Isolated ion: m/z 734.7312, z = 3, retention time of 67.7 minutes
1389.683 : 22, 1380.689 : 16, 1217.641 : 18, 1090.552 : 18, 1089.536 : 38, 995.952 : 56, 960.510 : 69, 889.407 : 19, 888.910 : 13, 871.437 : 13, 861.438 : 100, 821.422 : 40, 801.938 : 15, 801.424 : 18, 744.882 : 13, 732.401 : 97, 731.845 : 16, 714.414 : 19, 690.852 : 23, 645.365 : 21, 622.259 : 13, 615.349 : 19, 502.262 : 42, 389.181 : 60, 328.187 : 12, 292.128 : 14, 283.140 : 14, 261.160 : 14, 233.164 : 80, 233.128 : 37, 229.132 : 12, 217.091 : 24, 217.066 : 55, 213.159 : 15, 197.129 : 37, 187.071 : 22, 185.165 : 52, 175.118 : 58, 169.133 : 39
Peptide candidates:
* VPYQLIVGDKEVESGTVNVR [99%]
Modifications: none | Formula: C97H160N26O32 | Calculated mass: 2201.1692 Da | Protein match: Threonine--tRNA ligase (thrS, A0AAX1K2R5) | Residues: 597-616 | Taxon: Streptococcus mutans | Residues the ladder does not order: V1-P2, Y3-L5, G8-D9, K10-E11, G15-V19
What each peak is: 169.133 [a2]; 175.118 [y1]; 185.165 [IV-CO internal]; 197.129 [b2]; 213.159 [IV internal]; 292.128 [YQ internal]; 389.181 [PYQ internal]; 502.262 [PYQL internal]; 615.349 [PYQLI internal]; 645.365 [y6]; 714.414 [b6]; 732.401 [y7]; 744.882 [y14²⁺]; 801.424 [y15²⁺]; 861.438 [y8]; 960.510 [y9]; 1217.641 [y11]; 1389.683 [y13]

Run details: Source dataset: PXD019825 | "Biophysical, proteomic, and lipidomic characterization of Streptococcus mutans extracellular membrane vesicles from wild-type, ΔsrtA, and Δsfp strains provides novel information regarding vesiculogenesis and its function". The sample was obtained from Streptococcus mutans serotype C. Experimental condition: material: cytoplasmic membrane; medium: Terleckyj defined medium; genotype: srtA deletion. The peptides come from proteins digested with trypsin. Spectrometer: Q Exactive HF.